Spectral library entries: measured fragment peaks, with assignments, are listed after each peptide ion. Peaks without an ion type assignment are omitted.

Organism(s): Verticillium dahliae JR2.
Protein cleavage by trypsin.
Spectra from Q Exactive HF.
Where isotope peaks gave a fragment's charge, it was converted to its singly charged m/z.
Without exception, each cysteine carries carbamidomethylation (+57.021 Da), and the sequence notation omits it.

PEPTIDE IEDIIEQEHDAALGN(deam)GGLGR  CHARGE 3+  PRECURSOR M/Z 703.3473
159.077:0.234 int DA-CO
175.119:0.042 y1
187.072:0.194 int DA
201.124:0.169 int DI-CO
215.116:0.039 y2-NH3
215.139:0.575 a2
217.082:0.031 int ED-CO
229.119:0.128 int DI
232.141:0.039 y2
240.098:0.024 int EQ-H2O
243.134:0.428 b2
245.077:0.109 int ED
258.109:0.151 int EQ
313.187:0.039 int AALG
342.202:0.086 int DII
358.161:0.898 b3
371.191:0.028 int IEQ
395.165:0.023 int QEH
402.249:0.025 y4
443.248:0.312 a4
459.268:1.000 y5
471.243:0.153 b4
560.777:0.025 y12-H2O 2+
569.786:0.072 y12 2+
574.295:0.219 y6
631.317:0.876 y7
634.304:0.037 y13 2+
689.336:0.081 y14-H2O 2+
689.822:0.075 y14-NH3 2+
698.337:0.029 y14 2+
744.402:0.315 y8
753.848:0.085 y15-H2O 2+
815.437:0.297 y9
875.933:0.086 y17 2+
886.476:0.328 y10
1001.504:0.396 y11
1120.540:0.085 y12-H2O
1138.565:0.395 y12
1267.613:0.140 y13
1395.659:0.028 y14
1524.710:0.210 y15
1637.792:0.456 y16
1865.901:0.493 y18
1994.927:0.269 y19
How sure: near certain, 99%

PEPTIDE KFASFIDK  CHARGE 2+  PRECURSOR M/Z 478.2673
84.081:1.000 imm(K-NH3)
86.097:0.408 imm(L/I)
101.108:0.060 a1
120.081:0.171 imm(F)
129.103:0.783 y1-H2O
130.087:0.147 y1-NH3
147.113:0.200 y1
244.128:0.020 y2-H2O
245.113:0.021 y2-NH3
259.144:0.022 b2-NH3
262.140:0.252 y2
276.170:0.025 b2
288.134:0.105 int FAS-H2O
306.145:0.086 int FAS
347.206:0.022 b3
375.223:0.085 y3
419.229:0.020 int ASFI
522.293:0.025 y4
581.303:0.029 b5
609.324:0.087 y5
680.362:0.256 y6
827.432:0.353 y7
How sure: near certain, 99%

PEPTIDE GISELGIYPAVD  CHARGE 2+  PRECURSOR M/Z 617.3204
86.097:0.470 imm(L/I)
102.055:0.039 imm(E)
134.045:0.214 y1
136.076:0.345 imm(Y)
141.102:0.304 int PA-CO
143.118:0.799 a2
169.097:0.766 int PA
171.113:0.340 b2
199.072:0.061 int SE-H2O
201.123:0.055 int IS
217.083:0.141 int SE
233.111:0.420 y2
240.135:0.138 b3-H2O
258.146:0.055 b3
261.124:0.169 int YP
268.166:0.441 int PAV
284.196:0.046 int LGI
330.166:0.202 int ISE
332.162:0.300 int YPA
334.176:0.052 int GIY
369.177:0.280 b4-H2O
387.188:0.214 b4
401.203:1.000 y4
431.227:0.179 int GIYP
472.277:0.146 a5
482.262:0.079 b5-H2O
500.271:0.179 b5
539.283:0.171 b6-H2O
557.294:0.071 b6
564.268:0.466 y5
652.363:0.075 b7-H2O
670.378:0.177 b7
815.430:0.147 b8-H2O
833.438:0.190 b8
1001.526:0.059 b10
How sure: near certain, 99%